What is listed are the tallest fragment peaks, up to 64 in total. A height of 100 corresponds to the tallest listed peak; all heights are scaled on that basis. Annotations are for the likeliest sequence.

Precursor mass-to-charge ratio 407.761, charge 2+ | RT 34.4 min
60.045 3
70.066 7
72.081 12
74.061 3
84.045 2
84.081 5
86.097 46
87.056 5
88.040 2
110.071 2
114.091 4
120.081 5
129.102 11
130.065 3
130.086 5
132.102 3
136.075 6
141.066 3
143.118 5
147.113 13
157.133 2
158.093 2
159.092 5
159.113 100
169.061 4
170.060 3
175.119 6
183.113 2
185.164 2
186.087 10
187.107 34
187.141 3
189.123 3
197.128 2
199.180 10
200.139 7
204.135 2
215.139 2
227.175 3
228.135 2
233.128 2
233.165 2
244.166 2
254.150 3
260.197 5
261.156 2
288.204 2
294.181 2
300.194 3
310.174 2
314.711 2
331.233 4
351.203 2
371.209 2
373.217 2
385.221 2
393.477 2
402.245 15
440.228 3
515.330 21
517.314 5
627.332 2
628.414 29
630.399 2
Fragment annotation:
y1 175.119
y2 288.204
y3 402.245
y4 515.330
y5 628.414
y5^2 314.711
b2 187.107
b3 300.194
y1-NH3 158.093
y3-NH3 385.221
a1 60.045
a2 159.113
int(LL-CO) 199.180
int(LN-CO) 200.139
int(LL) 227.175
int(LN) 228.135
immonium V 72.081
immonium L/I 86.097
immonium N 87.056
Rank 1: SVLLNLR
P(correct): 95%
Modifications: none
Formula: C36H67N11O10
Monoisotopic mass: 813.5072 Da
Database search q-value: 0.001
Protein: Eukaryotic translation initiation factor 4E binding protein (PSYICH_LOCUS10161, A0A9P0GBY1)
Location: 56-62
Species: Psylliodes chrysocephalus

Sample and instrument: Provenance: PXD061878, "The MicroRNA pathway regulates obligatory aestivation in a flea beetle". Biological source: Psylliodes chrysocephalus. Experimental condition: material: whole body, adult females (pool of 4). Enzyme used for proteolysis: trypsin. MS2 spectra: HCD, acquired on Q Exactive.